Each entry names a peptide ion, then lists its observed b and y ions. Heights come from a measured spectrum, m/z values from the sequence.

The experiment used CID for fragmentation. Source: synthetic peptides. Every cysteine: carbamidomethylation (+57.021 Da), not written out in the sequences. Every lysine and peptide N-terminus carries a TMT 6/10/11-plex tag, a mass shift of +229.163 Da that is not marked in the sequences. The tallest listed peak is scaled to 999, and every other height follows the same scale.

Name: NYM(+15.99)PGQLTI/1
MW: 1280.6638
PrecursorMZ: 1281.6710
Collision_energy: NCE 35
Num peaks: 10
507.2765 370 b2
628.3665 340 y6
654.3119 999 b3
751.3646 20 b4
775.4019 60 y7
808.3861 70 b5
936.4446 629 b6
938.4652 40 y8
1049.5287 959 b7
1150.5764 739 b8

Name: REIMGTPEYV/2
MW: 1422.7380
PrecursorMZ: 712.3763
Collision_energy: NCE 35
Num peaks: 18
281.1496 70 y2
386.2713 40 b1
408.7336 20 b5^2
459.2574 50 b6^2
507.2449 220 y4
507.7838 60 b7^2
515.3139 50 b2
572.3051 999 b8^2
608.2926 20 y5
628.3979 50 b3
653.8368 839 b9^2
665.3141 10 y6
759.4385 80 b4
816.4599 40 b5
909.4387 10 y8
917.5076 240 b6
1143.6029 130 b8
1306.6663 10 b9

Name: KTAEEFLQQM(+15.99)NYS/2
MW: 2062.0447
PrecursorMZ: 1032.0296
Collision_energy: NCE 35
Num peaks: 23
530.1915 30 y4
582.8369 160 b6^2
587.4281 170 b1
639.3789 140 b7^2
658.2501 50 y5
688.4758 60 b2
703.4082 450 b8^2
759.5129 130 b3
767.4375 959 b9^2
786.3087 40 y6
840.9552 380 b10^2
888.5555 280 b4
897.9767 999 b11^2
979.5083 569 b12^2
1017.5981 110 b5
1046.4612 20 y8
1164.6665 440 b6
1175.5038 20 y9
1277.7506 739 b7
1405.8091 659 b8
1476.6311 10 y12
1533.8677 230 b9
1680.9031 20 b10

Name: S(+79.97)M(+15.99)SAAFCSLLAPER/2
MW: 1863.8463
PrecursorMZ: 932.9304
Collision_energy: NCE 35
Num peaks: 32
304.1616 20 y2
393.2294 30 y7^2
397.1686 310 b1
401.2143 999 y3
472.2514 819 y4
473.2448 639 y8^2
544.2040 90 b2
546.7789 90 y9^2
582.2975 40 y10^2
585.3355 480 y5
617.8161 150 y11^2
631.2360 140 b3
661.3321 120 y12^2
698.4196 280 y6
702.2731 200 b4
734.8498 110 y13^2
773.3102 619 b5
785.4516 519 y7
920.3787 80 b6
945.4822 480 y8
1080.4093 140 b7
1092.5507 759 y9
1163.5878 879 y10
1167.4413 90 b8
1234.6249 410 y11
1280.5254 190 b9
1321.6569 360 y12
1393.6095 539 b10
1464.6466 589 b11
1468.6923 360 y13
1561.6993 20 b12
1690.7419 220 b13